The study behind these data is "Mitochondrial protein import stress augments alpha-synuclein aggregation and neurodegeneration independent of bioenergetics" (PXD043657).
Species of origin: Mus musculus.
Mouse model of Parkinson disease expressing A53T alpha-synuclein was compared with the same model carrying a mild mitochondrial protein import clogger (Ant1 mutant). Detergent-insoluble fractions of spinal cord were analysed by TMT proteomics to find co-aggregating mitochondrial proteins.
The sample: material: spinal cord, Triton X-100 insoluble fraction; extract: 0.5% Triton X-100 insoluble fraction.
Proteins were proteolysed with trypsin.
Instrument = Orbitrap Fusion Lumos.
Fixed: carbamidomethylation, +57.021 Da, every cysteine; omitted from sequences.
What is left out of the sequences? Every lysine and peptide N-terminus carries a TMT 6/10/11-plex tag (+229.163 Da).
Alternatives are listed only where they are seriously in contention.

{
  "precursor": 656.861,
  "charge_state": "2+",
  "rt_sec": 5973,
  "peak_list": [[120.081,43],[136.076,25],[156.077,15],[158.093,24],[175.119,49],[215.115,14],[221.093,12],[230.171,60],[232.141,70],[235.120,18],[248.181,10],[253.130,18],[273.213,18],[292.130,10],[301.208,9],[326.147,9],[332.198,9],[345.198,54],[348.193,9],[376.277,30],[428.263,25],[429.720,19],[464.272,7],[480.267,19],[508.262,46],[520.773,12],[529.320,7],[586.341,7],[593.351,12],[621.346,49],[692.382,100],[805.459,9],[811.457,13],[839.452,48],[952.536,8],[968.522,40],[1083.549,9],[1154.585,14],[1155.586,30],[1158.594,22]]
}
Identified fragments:
692.382: b4+
232.141: y2+
230.171: cleaved tag
345.198: b1+
621.346: b3+
175.119: y1+
839.452: b5+
508.262: b2+
120.081: F immonium
968.522: y8+
136.076: Y immonium
158.093: y1-NH3+
480.267: a2+
215.115: y2-NH3+
811.457: a5+
593.351: a3+
805.459: y7+
348.193: internal YIA
332.198: internal IAF
952.536: b6+
Rank 1: DYIAFIEGR
ID confidence: high
Mods: only the fixed ones
Formula: C58[13C]4H94N13[15N]O17
Calculated monoisotopic mass: 1311.7026 Da
Intensity explained: 70%
Precursor neutral mass: 1311.707 Da
Residues whose order the peaks leave open: none